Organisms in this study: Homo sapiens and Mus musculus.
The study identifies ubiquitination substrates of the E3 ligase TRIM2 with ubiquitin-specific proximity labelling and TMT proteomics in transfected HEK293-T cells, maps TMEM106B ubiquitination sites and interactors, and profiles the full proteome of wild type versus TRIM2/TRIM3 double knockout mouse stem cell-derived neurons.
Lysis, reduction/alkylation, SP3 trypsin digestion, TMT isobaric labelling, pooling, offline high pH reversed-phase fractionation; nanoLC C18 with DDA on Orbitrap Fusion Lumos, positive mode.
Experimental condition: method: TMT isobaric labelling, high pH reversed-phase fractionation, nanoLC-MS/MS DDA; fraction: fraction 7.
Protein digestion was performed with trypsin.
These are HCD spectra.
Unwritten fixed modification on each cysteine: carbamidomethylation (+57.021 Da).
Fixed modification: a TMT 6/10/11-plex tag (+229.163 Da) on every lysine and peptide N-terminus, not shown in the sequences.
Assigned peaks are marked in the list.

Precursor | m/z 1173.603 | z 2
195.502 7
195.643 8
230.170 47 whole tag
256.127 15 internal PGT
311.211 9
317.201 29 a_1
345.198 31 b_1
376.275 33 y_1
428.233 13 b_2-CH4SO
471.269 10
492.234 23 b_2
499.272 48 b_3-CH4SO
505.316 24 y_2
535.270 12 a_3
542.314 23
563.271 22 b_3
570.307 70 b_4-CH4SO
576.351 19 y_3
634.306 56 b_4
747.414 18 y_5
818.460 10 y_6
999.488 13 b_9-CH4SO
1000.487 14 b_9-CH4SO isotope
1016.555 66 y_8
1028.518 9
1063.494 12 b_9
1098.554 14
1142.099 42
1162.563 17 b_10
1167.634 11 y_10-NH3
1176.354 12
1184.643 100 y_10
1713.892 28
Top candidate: DM[Oxidation]AAPGTSSVPAPTAGNAEK, probability 99%
Chemical formula: C93[13C]8H166N24[15N]2O35S
Calculated monoisotopic mass: 2345.1939 Da
Explained intensity: 81%
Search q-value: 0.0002
Precursor neutral mass: 2345.191 Da